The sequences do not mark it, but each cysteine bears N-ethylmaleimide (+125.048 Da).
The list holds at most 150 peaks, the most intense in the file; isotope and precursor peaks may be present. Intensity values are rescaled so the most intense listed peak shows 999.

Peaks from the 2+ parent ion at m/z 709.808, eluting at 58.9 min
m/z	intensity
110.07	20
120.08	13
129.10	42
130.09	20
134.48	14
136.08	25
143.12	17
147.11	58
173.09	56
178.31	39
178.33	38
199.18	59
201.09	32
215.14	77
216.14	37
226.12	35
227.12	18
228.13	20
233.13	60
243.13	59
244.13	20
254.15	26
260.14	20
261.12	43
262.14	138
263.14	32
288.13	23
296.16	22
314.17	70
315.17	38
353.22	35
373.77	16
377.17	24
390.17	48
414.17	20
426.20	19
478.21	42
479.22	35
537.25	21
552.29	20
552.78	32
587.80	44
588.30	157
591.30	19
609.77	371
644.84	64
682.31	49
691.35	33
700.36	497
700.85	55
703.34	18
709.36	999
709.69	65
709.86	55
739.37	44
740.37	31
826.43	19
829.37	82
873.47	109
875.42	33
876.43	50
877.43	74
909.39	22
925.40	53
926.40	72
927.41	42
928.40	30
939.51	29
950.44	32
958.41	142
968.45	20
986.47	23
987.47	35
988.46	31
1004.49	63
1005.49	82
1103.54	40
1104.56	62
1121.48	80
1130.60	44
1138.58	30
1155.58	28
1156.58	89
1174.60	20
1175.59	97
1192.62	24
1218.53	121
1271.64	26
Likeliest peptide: AEPYEFASDFDK, confident
Modifications: none
Backbone bonds with an ion: 7 of 11
Observed mass: 1417.601 Da
Order not fixed by the main ion series: A1-E2, A7-F10
Peaks accounted for: y1 = 147.11 | y2 = 262.14 | y6 = 682.31 | y7 = 829.37 | y8 = 958.41 | y9 = 1121.48 | y10 = 1218.53 | y10(2+) = 609.77 | b2 = 201.09 | y1-H2O = 129.10 | y1-NH3 = 130.09 | a2 = 173.09 | int EPY = 390.17 | F immonium = 120.08 | Y immonium = 136.08 | y2 M+1 = 263.14

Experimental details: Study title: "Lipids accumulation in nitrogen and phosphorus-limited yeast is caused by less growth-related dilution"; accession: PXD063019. The study's record names Yarrowia lipolytica and Rhodotorula toruloides. Conditions of this sample: strain: IFO0880; material: cells; method: label-free data-dependent acquisition, Orbitrap Fusion Lumos. For digestion, trypsin was used. Ions fragmented via HCD.